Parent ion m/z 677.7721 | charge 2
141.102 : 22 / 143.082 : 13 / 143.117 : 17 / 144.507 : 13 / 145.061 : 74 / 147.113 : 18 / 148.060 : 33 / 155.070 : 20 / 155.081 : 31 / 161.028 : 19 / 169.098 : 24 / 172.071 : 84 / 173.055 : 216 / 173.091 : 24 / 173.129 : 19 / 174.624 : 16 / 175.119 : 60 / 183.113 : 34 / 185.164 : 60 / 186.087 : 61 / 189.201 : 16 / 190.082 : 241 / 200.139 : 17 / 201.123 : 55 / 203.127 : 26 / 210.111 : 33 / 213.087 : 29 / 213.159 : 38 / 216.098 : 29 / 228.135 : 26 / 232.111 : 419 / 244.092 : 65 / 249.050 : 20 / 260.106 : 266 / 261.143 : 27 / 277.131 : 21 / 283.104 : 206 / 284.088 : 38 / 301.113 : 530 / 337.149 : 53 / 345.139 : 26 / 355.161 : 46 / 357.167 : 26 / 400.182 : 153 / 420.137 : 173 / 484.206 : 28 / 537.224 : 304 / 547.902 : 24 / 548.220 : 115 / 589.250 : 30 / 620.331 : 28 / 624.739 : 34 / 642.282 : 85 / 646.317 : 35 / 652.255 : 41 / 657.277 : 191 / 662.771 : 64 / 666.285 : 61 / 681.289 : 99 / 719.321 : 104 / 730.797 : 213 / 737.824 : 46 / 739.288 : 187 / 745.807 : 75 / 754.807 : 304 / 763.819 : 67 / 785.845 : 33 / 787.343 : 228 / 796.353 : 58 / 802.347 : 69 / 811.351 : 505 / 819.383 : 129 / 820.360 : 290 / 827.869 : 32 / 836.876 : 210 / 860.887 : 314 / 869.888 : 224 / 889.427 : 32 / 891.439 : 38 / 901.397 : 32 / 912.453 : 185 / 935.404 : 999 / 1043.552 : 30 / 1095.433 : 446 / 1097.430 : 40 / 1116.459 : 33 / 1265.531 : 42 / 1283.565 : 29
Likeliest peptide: C[Carbamidomethyl]VC[Carbamidomethyl]PVSN[Deamidated]AMC[Carbamidomethyl]R
Certainty: 99%
Explained intensity: 32%; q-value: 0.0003; Protein: EGF-containing fibulin-like extracellular matrix protein 1 (EFEMP1, Q12805); Protein positions: 377-387; Precursor neutral mass: 1353.530 Da; Order not fixed by the main ion series: C1-V2, P4-V5, A8-C10
What each peak is: 175.119 = y1 | 232.111 = a2 | 260.106 = b2 | 420.137 = b3 | 537.224 = y4 | 548.220 = y9++ | 589.250 = y10-NH3++ | 652.255 = y5 | 739.288 = y6 | 935.404 = y8 | 1095.433 = y9

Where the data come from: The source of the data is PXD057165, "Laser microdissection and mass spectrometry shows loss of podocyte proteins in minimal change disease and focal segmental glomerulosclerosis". Sample source (organism): Homo sapiens. Experimental condition: material: kidney glomeruli (laser-microdissected, FFPE biopsy); clinical group: membranous nephropathy. Cleavage enzyme: trypsin. Acquired on Q Exactive.